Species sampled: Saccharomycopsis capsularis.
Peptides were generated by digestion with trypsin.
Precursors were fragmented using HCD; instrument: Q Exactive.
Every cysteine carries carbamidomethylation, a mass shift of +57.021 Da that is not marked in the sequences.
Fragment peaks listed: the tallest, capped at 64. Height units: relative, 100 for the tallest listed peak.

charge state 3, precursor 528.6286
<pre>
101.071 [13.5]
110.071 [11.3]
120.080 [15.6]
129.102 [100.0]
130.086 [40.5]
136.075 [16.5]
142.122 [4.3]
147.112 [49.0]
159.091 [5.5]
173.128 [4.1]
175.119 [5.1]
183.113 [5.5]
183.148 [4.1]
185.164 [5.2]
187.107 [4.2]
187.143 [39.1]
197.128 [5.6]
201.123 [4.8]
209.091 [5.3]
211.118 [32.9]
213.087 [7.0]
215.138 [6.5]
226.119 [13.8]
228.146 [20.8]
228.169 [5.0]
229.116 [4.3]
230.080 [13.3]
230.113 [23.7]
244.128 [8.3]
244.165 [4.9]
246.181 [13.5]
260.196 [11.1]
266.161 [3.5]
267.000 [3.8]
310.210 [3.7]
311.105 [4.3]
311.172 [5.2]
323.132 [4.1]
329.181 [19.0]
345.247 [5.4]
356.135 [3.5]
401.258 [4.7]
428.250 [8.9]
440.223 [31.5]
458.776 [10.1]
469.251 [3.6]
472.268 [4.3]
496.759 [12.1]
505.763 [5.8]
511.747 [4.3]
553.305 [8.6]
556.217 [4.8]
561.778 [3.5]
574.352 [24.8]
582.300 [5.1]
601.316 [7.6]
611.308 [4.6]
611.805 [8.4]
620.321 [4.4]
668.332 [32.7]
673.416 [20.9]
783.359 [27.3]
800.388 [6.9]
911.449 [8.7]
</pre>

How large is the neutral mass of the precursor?
Neutral mass = 3 × (m/z − 1.00728) = 1582.864 Da.

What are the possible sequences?
ARPDIDDKVTQVVK (99%)

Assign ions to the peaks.
101.071 [immonium Q], 129.102 [y1-H2O], 130.086 [y1-NH3], 147.112 [y1], 173.128 [y3^2], 183.113 [internal VT-H2O], 201.123 [internal VT], 211.118 [b2-NH3], 213.087 [internal PD], 228.146 [b2], 228.169 [y2-H2O], 229.116 [internal DI], 230.113 [internal TQ], 244.128 [internal DK], 246.181 [y2], 311.172 [internal VTQ-H2O], 329.181 [internal VTQ], 345.247 [y3], 401.258 [y7^2], 428.250 [internal VTQV], 440.223 [b4], 458.776 [y8^2], 496.759 [b9-H2O^2], 505.763 [b9^2], 553.305 [b5], 574.352 [y5], 611.308 [b11-H2O^2], 611.805 [b11-NH3^2], 620.321 [b11^2], 668.332 [b6], 673.416 [y6], 783.359 [b7], 911.449 [b8]

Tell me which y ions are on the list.
y1, y2, y3, y5, y6, y7 and y8.

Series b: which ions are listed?
b2, b4, b5, b6, b7, b8, b9 and b11.